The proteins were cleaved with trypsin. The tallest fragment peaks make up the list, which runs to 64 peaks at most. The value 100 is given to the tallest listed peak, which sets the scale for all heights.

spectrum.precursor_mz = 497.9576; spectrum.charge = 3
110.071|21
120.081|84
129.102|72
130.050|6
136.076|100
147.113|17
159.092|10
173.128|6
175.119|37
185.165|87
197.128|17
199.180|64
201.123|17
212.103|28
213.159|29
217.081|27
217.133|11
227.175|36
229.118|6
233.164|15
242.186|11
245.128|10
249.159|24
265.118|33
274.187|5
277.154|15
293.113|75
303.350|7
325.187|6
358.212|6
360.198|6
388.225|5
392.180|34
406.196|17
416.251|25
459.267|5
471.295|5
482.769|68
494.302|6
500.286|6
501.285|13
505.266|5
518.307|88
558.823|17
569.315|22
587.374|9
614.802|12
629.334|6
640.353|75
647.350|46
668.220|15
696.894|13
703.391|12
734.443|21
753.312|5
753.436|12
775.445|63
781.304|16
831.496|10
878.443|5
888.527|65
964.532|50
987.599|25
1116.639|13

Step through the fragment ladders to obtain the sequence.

The precursor at m/z 497.9576 with charge 3+ has a neutral mass of 1490.851 Da.

The y series is read from the C-terminus and starts from water plus a proton (19.018):
y1 175.119: +156.101 = R
y2 274.187: +99.068 = V
y4 518.307: +244.120 = perhaps F + P, or L/I + M (order unknown)
y5 647.350: +129.043 = E
y6 775.445: +128.095 = K
y7 888.527: +113.082 = L/I
y8 987.599: +99.072 = V
y9 1116.639: +129.040 = E
The gap from the last y ion to the whole peptide (MH+) is 375.22, which corresponds to a stretch of undetermined residues

The b series is read from the N-terminus and starts from a proton (1.007):
b2 213.159: +212.152 = perhaps L/I + V (order unknown)
b4 505.266: +292.107 = perhaps E + Y (order unknown)

Given the precursor mass, the b ion at 213.159 and the y ion at 1116.639 break bonds that are 163.07 apart: Y

That gives (212.152 Da)YEVLKE(244.120 Da)VR; these steps do not settle the rest. Each L may be isoleucine.

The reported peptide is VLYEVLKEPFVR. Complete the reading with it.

VL accounts for the 212.152 gap (calc. 212.152).
PF accounts for the 244.120 gap (calc. 244.121).
The whole peptide comes to 1490.850 Da, against 1490.851 measured.

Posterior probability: 0.99
Ion assignments:
120.081 Imm-F
136.076 Imm-Y
175.119 y1
185.165 a2
201.123 internal EV-CO
213.159 b2
217.133 internal PF-CO
229.118 internal EV
242.186 internal LK
245.128 internal PF
249.159 internal LY-CO
265.118 internal YE-CO
274.187 y2
277.154 internal LY
293.113 internal YE
358.212 b3-H2O
388.225 y6^2
392.180 internal YEV
406.196 internal LYE
494.302 y8^2
501.285 y4-NH3
505.266 b4
518.307 y4
558.823 y9^2
629.334 y5-H2O
640.353 y10^2
647.350 y5
696.894 y11^2
775.445 y6
888.527 y7
987.599 y8
1116.639 y9